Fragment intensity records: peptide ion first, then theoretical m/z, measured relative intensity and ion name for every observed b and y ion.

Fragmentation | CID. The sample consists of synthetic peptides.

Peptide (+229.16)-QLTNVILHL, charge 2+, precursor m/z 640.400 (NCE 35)
269.1608 = 0.210 <y2>
358.2288 = 0.020 <b1>
382.2449 = 0.090 <y3>
471.3128 = 0.020 <b2>
495.3289 = 0.030 <y4>
572.3605 = 0.100 <b3>
574.8531 = 0.550 <b8 2+>
594.3973 = 0.010 <y5>
686.4034 = 0.100 <b4>
785.4719 = 0.300 <b5>
809.4880 = 0.010 <y7>
898.5559 = 0.540 <b6>
922.5720 = 0.020 <y8>
1011.6400 = 1.000 <b7>

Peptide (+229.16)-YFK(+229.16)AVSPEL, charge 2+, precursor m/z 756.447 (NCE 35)
358.1973 = 0.140 <y3>
393.2336 = 0.090 <b1>
445.2293 = 0.070 <y4>
484.8021 = 0.400 <b4 2+>
534.3363 = 0.830 <b5 2+>
540.3019 = 0.060 <b2>
544.2977 = 0.010 <y5>
577.8524 = 0.910 <b6 2+>
615.3348 = 0.020 <y6>
626.3787 = 0.020 <b7 2+>
690.9000 = 1.000 <b8 2+>
897.5599 = 0.060 <b3>
968.5970 = 0.110 <b4>
972.5927 = 0.070 <y7>
1067.6654 = 0.290 <b5>
1119.6611 = 0.120 <y8>
1154.6974 = 0.320 <b6>

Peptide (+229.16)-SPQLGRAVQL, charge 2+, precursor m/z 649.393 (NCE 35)
260.1605 = 0.020 <y2>
317.2022 = 0.400 <b1>
434.7637 = 0.190 <b6 2+>
470.2823 = 0.090 <b7 2+>
491.2956 = 0.050 <y9 2+>
519.8165 = 0.160 <b8 2+>
542.3136 = 0.150 <b3>
583.8458 = 0.560 <b9 2+>
586.3671 = 0.020 <y5>
643.3886 = 0.100 <y6>
655.3976 = 0.070 <b4>
712.4191 = 0.060 <b5>
756.4727 = 0.080 <y7>
868.5202 = 0.070 <b6>
884.5312 = 0.040 <y8>
939.5573 = 0.010 <b7>
981.5840 = 1.000 <y9>
1038.6257 = 0.070 <b8>

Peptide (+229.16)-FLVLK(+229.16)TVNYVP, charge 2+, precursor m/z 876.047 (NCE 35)
377.2386 = 0.010 <b1>
490.3227 = 0.010 <b2>
530.3702 = 0.010 <b5 2+>
580.8940 = 0.010 <b6 2+>
589.3911 = 0.010 <b3>
630.4282 = 0.050 <b7 2+>
687.9315 = 0.070 <y10 2+>
702.4752 = 0.010 <b4>
768.9813 = 0.430 <b9 2+>
818.5156 = 1.000 <b10 2+>
1259.8491 = 0.010 <b7>

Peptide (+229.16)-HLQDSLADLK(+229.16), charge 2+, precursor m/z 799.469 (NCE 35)
367.2291 = 0.160 <b1>
376.2757 = 0.230 <y1>
480.3132 = 0.150 <b2>
489.3598 = 1.000 <y2>
555.2931 = 0.030 <b8 2+>
604.3867 = 0.140 <y3>
608.3718 = 0.150 <b3>
616.3584 = 0.010 <y9 2+>
675.4238 = 0.170 <y4>
723.3987 = 0.800 <b4>
788.5079 = 0.060 <y5>
810.4307 = 0.040 <b5>
875.5400 = 0.640 <y6>
923.5148 = 0.100 <b6>
990.5669 = 0.170 <y7>
994.5519 = 0.110 <b7>
1109.5789 = 0.950 <b8>
1118.6255 = 0.150 <y8>
1222.6630 = 0.140 <b9>
1231.7096 = 0.210 <y9>

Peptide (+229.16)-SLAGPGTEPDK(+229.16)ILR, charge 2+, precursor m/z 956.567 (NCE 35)
317.2022 = 0.140 <b1>
401.2871 = 0.020 <y3>
430.2863 = 0.290 <b2>
501.3234 = 0.380 <b3>
558.3448 = 0.230 <b4>
600.8611 = 0.010 <y8 2+>
655.3976 = 0.030 <b5>
677.8983 = 0.090 <y10 2+>
706.4089 = 0.100 <y11 2+>
712.4191 = 0.060 <b6>
741.9275 = 0.100 <y12 2+>
756.4271 = 0.050 <b11 2+>
758.5450 = 1.000 <y4>
798.4695 = 0.110 <y13 2+>
812.9692 = 0.050 <b12 2+>
813.4668 = 0.160 <b7>
869.5112 = 0.170 <b13 2+>
873.5719 = 0.020 <y5>
942.5094 = 0.280 <b8>
970.6247 = 0.480 <y6>
1039.5621 = 0.020 <b9>
1099.6672 = 0.080 <y7>
1154.5891 = 0.530 <b10>
1200.7150 = 0.060 <y8>
1257.7365 = 0.060 <y9>
1354.7892 = 0.260 <y10>
1411.8107 = 0.310 <y11>
1482.8478 = 0.160 <y12>
1511.8469 = 0.020 <b11>
1595.9318 = 0.050 <y13>
1624.9310 = 0.010 <b12>
1738.0151 = 0.080 <b13>

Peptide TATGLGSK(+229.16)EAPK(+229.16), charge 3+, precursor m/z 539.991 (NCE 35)
237.1679 = 0.010 <y2 2+>
376.2757 = 0.070 <y1>
444.2453 = 0.050 <b5>
473.3285 = 1.000 <y2>
501.2667 = 0.020 <b6>
515.8367 = 0.050 <y5 2+>
544.3656 = 0.020 <y3>
559.3527 = 0.120 <y6 2+>
573.3218 = 0.700 <b10 2+>
588.2988 = 0.290 <b7>
621.8482 = 0.010 <b11 2+>
644.4055 = 0.050 <y8 2+>
672.9162 = 0.050 <y9 2+>
673.4082 = 0.170 <y4>
723.4401 = 0.060 <y10 2+>